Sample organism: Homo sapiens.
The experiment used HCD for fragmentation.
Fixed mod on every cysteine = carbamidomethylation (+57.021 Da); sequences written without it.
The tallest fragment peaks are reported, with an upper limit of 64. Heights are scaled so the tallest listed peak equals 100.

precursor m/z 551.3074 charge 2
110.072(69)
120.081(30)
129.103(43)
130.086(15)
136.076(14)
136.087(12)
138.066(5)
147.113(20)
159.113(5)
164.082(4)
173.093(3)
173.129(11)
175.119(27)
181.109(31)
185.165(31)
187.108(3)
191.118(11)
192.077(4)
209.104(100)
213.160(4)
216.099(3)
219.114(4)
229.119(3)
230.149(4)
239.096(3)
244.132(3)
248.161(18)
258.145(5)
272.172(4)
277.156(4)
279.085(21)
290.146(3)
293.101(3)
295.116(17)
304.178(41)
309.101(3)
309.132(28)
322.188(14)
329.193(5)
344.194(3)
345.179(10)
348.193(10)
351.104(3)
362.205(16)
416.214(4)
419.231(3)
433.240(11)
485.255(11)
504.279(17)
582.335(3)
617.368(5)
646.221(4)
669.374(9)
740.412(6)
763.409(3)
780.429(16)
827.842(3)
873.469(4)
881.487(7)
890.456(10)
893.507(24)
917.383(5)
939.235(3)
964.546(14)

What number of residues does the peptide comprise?
The peptide is 10 residues long.

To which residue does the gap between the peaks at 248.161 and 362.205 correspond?
That is a gap of 114.044, so it matches asparagine (N) (residue mass 114.043).

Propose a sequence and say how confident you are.
HAIYLAANTK
Confidence: 99%
Other contenders: n/a

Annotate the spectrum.
147.113 y1 +K; 248.161 y2 +T; 362.205 y3 +N; 433.240 y4 +A; 504.279 y5 +A; 617.368 y6 +L; 780.429 y7 +Y; 893.507 y8 +I; 964.546 y9 +A; 209.104 b2 +HA; 322.188 b3 +I; 485.255 b4 +Y; 669.374 b6 +LA; 740.412 b7 +A; 129.103 y1-H2O; 130.086 y1-NH3; 230.149 y2-H2O; 344.194 y3-H2O; 345.179 y3-NH3; 416.214 y4-NH3; 244.132 y5-NH3++; 763.409 y7-NH3; 304.178 b3-H2O; 181.109 a2; 216.099 int. NT; 277.156 int. IY; 348.193 int. AIY; 419.231 int. YLAA; 110.072 imm H; 136.076 imm Y

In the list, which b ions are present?
b2, b3, b4, b6 and b7.

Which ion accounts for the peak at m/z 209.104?
m/z: 209.104 | Ion: b2 | Description: the first 2 residues (HA), charge 1+